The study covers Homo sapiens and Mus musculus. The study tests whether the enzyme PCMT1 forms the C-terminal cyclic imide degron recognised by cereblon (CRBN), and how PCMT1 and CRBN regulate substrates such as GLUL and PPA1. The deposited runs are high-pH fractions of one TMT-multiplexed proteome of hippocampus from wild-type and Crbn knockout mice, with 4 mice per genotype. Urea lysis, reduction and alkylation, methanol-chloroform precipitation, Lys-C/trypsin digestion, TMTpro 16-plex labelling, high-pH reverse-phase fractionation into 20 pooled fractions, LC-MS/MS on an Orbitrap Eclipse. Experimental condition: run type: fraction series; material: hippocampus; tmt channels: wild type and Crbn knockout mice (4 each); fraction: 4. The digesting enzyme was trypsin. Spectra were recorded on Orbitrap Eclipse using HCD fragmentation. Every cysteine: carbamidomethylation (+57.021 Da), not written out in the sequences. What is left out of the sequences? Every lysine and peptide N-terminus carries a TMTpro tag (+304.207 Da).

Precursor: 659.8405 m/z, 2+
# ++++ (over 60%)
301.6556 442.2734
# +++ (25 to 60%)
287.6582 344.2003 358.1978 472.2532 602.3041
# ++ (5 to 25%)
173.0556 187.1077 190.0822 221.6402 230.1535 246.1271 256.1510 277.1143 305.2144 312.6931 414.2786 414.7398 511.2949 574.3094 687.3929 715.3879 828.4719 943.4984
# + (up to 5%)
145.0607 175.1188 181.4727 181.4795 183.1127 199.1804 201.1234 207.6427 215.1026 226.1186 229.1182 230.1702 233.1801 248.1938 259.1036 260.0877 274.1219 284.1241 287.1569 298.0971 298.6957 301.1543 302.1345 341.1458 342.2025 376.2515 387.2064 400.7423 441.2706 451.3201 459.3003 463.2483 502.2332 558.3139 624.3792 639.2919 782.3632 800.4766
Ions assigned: {"y2 +GN": 190.08, "y3 +S": 277.11, "b1 +H": 442.27, "b2 +C": 602.30, "b3 +I": 715.39, "b4 +L": 828.47, "b4^2": 414.74, "b5 +D": 943.50, "b5^2": 472.25, "y2-17": 173.06, "y3-18": 259.10, "y3-17": 260.09, "b5-18^2": 463.25, "a1": 414.28, "a2": 574.31, "a3": 687.39, "a4": 800.48, "int SG": 145.06, "int VS": 187.11, "int LD-28": 201.12, "int DV": 215.10, "int LD": 229.12, "int CI-28": 246.13, "int CI": 274.12, "int DVS-18": 284.12, "int DVS": 302.13, "int ILD": 342.20, "int CIL": 387.21, "int ILDV": 441.27, "int CILD": 502.23, "tag ion": 305.21}
Peptide call: HCILDVSGN (very strong)
PTMs: only the fixed ones | Formula: C49[13C]7H92N14[15N]2O18S | Error: -0.6 ppm | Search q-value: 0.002 | Residues the ladder does not order: G8-N9